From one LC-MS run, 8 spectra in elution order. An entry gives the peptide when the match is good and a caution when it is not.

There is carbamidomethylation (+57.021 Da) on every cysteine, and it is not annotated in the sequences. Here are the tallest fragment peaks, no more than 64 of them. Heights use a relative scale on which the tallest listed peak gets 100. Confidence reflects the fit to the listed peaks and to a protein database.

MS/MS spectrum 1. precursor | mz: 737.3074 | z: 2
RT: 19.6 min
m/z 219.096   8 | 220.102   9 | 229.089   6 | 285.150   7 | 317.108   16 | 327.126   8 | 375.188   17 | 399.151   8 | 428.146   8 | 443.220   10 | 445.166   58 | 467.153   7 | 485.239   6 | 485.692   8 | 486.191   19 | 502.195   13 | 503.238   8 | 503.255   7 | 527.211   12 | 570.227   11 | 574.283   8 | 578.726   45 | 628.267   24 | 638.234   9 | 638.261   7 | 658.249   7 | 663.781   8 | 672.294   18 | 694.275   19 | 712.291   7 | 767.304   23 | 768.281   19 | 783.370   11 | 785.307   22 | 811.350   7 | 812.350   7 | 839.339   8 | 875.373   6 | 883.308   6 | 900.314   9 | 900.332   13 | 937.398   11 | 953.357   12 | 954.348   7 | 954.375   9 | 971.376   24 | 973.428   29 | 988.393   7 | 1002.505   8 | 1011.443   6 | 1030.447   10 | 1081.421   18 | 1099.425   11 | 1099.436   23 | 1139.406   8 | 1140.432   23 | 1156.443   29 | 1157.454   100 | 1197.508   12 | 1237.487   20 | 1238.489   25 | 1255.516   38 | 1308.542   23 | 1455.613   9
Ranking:
1. SGDGQGPGEDAQGVAE, probability 0.99
Peak identities:
b5: 445.166
b14: 1255.516
b13: 1156.443
b14-NH3: 1238.489
b11: 971.376
b15-H2O: 1308.542
b9-H2O: 767.304
b9: 785.307
b14-H2O: 1237.487
b9-NH3: 768.281
b12-H2O: 1081.421
y7-NH3: 672.294
y4: 375.188
b4: 317.108
b6: 502.195
b10: 900.332
b11-H2O: 953.357
y13-NH3: 1197.508
b12: 1099.425
b13-NH3: 1139.406
int(PGED): 399.151
b5-NH3: 428.146
y2: 219.096
y5: 503.238
y6: 574.283
b8-H2O: 638.261
b11-NH3: 954.348
y5-H2O: 485.239
b10-NH3: 883.308
y9: 875.373
y11-H2O: 1011.443

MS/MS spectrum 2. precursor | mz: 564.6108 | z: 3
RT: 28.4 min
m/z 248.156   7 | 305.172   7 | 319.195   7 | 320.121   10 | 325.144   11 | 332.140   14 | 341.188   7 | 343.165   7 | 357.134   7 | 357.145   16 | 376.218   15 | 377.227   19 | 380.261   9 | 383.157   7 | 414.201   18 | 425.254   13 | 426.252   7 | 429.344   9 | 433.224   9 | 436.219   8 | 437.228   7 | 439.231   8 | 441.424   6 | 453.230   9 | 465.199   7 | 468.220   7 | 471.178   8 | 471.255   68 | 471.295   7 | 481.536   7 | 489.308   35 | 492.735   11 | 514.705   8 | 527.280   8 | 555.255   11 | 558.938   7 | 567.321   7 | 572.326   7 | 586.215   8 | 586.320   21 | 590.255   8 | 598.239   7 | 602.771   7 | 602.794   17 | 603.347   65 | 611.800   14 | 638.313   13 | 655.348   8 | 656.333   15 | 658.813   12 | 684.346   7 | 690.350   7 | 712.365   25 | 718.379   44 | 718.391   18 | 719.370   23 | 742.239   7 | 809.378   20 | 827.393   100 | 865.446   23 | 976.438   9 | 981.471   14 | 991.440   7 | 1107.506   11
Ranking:
1. KLNDPSGDFDNLGATK, probability 0.99
Peak identities:
b8: 827.393
b4: 471.255
y6: 603.347
y7: 718.379
y5: 489.308
b7: 712.365
y8: 865.446
y6-NH3: 586.320
b8-H2O: 809.378
b8++: 414.201
y4: 376.218
b6-NH3: 638.313
b12++: 658.813
y11-NH3: 1107.506
y8++: 433.224
b6: 655.348
y2: 248.156
y5-H2O: 471.295
p-NH3+++: 558.938
int(LND): 343.165
y12-NH3++: 602.771
y3: 319.195

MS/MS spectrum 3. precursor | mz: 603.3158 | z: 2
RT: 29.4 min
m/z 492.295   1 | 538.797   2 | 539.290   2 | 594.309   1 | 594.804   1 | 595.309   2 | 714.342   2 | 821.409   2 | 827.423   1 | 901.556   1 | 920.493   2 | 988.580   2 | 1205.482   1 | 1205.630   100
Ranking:
1. ERVEAELFGR, probability 0.90
Peak identities:
p: 1205.630
y9++: 538.797
p-NH3++ isotope: 595.309
b6: 714.342
y7: 821.409
y8: 920.493
p-NH3++: 594.804
b7: 827.423
p-H2O++: 594.309
y4: 492.295

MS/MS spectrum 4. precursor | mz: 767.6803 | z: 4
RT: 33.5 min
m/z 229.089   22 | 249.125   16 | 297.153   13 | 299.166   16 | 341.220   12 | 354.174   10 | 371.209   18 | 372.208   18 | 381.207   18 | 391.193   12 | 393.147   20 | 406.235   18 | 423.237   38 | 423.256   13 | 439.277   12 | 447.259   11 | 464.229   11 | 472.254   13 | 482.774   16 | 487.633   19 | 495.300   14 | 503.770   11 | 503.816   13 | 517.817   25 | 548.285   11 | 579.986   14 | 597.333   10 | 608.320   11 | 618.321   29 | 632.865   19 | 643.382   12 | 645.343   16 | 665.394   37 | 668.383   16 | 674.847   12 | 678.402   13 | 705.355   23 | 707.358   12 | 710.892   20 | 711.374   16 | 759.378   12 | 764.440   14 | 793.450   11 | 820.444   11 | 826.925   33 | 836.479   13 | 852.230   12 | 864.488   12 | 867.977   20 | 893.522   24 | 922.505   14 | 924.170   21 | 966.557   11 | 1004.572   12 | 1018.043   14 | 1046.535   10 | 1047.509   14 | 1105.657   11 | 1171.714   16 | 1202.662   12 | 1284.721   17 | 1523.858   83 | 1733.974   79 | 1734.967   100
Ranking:
1. ALGGAPAKPTGLVEAPGGPAAPGKPM(+15.99)TQVLVAK, probability 0.60
Peak identities:
y18: 1734.967
y15: 1523.858
y18++: 867.977
y12: 1284.721
b4: 299.166
int(GAPA): 297.153
y13++: 678.402
b10: 864.488

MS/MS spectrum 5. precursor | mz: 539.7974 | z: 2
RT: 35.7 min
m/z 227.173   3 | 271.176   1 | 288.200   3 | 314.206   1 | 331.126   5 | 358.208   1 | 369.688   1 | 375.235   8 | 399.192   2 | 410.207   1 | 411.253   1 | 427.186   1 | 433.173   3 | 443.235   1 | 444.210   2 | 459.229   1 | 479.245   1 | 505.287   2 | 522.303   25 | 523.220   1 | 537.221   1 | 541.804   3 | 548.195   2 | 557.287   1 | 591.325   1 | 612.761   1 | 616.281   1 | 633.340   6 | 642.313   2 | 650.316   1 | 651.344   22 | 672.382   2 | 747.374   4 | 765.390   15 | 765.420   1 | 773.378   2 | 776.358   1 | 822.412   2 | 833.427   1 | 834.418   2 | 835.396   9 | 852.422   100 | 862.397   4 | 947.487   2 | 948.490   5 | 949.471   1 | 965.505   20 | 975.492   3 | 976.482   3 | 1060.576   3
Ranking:
1. LLSNEFSLR, probability 0.99
Peak identities:
y7: 852.422
y4: 522.303
y5: 651.344
y8: 965.505
y6: 765.390
y7-NH3: 835.396
y3: 375.235
y5-H2O: 633.340
int(SNE): 331.126
y8-NH3: 948.490
y6-H2O: 747.374
b2: 227.173
y2: 288.200
y7-H2O: 834.418
y8-H2O: 947.487
int(LSNE): 444.210
b7-H2O: 773.378
b3: 314.206
y3-NH3: 358.208
b5: 557.287
y2-NH3: 271.176

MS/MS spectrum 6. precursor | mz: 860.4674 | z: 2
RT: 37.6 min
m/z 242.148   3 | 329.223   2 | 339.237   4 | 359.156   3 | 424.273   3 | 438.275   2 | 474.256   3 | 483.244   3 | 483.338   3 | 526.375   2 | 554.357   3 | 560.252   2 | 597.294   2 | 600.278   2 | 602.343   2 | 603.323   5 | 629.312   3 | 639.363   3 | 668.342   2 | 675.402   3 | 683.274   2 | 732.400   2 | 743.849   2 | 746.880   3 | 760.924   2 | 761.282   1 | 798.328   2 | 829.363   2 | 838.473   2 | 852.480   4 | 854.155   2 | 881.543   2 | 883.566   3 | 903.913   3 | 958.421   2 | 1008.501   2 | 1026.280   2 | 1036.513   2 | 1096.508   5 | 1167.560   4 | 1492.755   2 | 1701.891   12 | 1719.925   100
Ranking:
1. KVGVGLGTNYEQWLR, probability 0.90
Peak identities:
p: 1719.925
b6: 554.357
y13++: 746.880
a6: 526.375
y4: 602.343
y7: 1008.501
y13: 1492.755

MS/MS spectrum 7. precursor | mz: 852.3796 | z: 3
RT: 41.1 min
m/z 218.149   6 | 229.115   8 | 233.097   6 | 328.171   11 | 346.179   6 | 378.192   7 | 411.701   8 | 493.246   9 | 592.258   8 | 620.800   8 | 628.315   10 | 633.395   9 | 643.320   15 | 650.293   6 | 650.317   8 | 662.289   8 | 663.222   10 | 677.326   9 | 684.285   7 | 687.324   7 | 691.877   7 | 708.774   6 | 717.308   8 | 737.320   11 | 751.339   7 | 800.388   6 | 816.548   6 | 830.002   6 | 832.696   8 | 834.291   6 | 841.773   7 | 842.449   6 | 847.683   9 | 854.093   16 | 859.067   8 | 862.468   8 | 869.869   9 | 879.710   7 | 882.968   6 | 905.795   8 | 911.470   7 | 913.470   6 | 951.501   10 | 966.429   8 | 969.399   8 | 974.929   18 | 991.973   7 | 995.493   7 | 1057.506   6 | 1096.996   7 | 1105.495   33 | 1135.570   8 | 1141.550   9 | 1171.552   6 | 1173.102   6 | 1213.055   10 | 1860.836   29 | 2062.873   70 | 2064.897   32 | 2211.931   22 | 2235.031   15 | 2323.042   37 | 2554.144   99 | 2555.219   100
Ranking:
1. MTLFDSPDFEGHEGVHAFFDEK, probability 0.60
Peak identities:
y18: 2062.873
y20: 2323.042
y19++: 1105.495
y16: 1860.836
y19+++: 737.320
b3-H2O: 328.171
b4: 493.246
y13++: 751.339
b3: 346.179
b2: 233.097

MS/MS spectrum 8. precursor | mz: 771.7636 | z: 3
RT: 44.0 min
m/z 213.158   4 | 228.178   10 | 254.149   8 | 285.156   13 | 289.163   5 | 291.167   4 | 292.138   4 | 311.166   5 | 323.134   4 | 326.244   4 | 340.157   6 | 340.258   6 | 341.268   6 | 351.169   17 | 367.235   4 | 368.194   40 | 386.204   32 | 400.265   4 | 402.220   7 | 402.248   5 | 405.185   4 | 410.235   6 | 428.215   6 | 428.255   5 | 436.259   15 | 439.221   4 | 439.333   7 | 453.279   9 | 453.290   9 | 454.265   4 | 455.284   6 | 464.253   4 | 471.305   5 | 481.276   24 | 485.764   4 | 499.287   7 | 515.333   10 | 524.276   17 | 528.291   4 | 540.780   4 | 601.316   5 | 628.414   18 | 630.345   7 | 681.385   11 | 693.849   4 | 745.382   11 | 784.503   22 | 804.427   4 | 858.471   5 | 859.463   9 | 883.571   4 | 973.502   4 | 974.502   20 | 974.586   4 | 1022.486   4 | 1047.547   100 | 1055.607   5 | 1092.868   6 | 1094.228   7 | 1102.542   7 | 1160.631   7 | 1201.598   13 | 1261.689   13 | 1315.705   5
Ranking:
1. VTNLGTLSTTGVNDGVGVLIIGGR, probability 0.90
Peak identities:
y8: 784.503
y6: 628.414
b7-H2O: 681.385
y5: 515.333
b4-H2O: 410.235
y3: 289.163
y11: 1055.607
y4: 402.248
b4: 428.255
y9: 883.571
Further peaks fit a co-eluting peptide: LLLVEDIDDQVLR (2+, m/z 770.93): b3 340.258, y6 745.382, y7 858.471, y8 973.502, y9 1102.542

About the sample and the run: Species of origin: Caulobacter vibrioides NA1000. Experimental condition: strain: NA1000; material: whole cells. Protease used: trypsin. These spectra were measured on timsTOF Pro.